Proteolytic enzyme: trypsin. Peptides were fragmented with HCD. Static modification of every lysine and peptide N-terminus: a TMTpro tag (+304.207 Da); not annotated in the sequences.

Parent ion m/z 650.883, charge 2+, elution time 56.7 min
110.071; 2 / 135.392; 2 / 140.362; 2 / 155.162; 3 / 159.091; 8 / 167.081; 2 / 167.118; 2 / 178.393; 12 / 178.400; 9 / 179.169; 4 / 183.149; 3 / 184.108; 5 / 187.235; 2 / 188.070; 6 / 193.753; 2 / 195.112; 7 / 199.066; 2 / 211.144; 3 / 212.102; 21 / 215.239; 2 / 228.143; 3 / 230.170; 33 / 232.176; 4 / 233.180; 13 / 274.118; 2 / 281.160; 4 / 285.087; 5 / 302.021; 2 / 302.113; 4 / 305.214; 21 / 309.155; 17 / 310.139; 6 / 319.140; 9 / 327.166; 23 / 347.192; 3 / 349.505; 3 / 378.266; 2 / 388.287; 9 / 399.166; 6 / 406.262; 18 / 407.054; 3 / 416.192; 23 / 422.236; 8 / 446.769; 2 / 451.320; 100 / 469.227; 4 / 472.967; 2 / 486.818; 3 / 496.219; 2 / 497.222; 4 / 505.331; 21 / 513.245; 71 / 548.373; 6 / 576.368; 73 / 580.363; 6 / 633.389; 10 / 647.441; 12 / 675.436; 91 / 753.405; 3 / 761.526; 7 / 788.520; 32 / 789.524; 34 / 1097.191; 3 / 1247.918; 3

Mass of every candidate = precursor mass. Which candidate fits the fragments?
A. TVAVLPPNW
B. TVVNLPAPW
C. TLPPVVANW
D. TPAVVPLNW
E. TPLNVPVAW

Candidate A, TVAVLPPNW. Ion types: b and y; matched: 8 for A, 2 for B, 2 for C, 2 for D and 1 for E.

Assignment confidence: 99%
What each peak is:
675.436 → b4
576.368 → b3
513.245 → y4
788.520 → b5
416.192 → y3
305.214 → tag ion
212.102 → internal PN
505.331 → b2
406.262 → b1
309.155 → internal PPN
647.441 → a4
319.140 → y2
422.236 → internal LPPN
159.091 → imm(W)
195.112 → internal PP
548.373 → a3
399.166 → y3-NH3
184.108 → internal PN-CO
302.113 → y2-NH3
211.144 → internal LP
183.149 → internal LP-CO
167.118 → internal PP-CO
496.219 → y4-NH3
378.266 → a1